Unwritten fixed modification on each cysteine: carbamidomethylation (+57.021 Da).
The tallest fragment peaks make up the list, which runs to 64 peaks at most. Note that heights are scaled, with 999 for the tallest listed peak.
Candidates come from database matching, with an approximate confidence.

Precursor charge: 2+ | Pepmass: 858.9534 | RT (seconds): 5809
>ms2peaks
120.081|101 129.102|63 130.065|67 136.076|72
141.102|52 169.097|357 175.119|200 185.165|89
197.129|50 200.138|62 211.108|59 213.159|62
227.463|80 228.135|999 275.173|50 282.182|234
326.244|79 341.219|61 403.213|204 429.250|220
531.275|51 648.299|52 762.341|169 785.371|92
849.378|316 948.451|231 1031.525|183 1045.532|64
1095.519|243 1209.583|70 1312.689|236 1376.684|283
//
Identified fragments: 120.081 -> immonium F; 129.102 -> y1-H2O; 141.102 -> int(PA-CO); 169.097 -> int(PA); 200.138 -> a2; 211.108 -> b2-NH3; 228.135 -> b2; 275.173 -> y3; 282.182 -> int(IPA); 341.219 -> b3; 429.250 -> int(PAIF); 648.299 -> y6; 762.341 -> y8; 849.378 -> y9; 948.451 -> y10; 1095.519 -> y11; 1312.689 -> y14-CH4SO; 1376.684 -> y14
Peptide: LNIPAIFVSGGPM(ox)EAGK (confidence 99%)
PTMs: oxidation on M13; Elemental formula: C77H125N19O23S; Mass error: +0.4 ppm; Matched intensity: 74%; Bond coverage: 8 of 16; Taxon: Paracoccus denitrificans; Measured neutral mass: 1715.892 Da; Order taken from the database: L1-N2, P4-I6, P12-E14, A15-K17

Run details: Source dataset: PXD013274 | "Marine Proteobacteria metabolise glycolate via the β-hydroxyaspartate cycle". The origin of the sample is Paracoccus denitrificans PD1222. Sample details: strain: PD1222; material: cells; time: mid-exponential phase; extract: SDS lysate, tryptic peptides (SP3). Proteins were cut into peptides with trypsin. The data come from Q Exactive.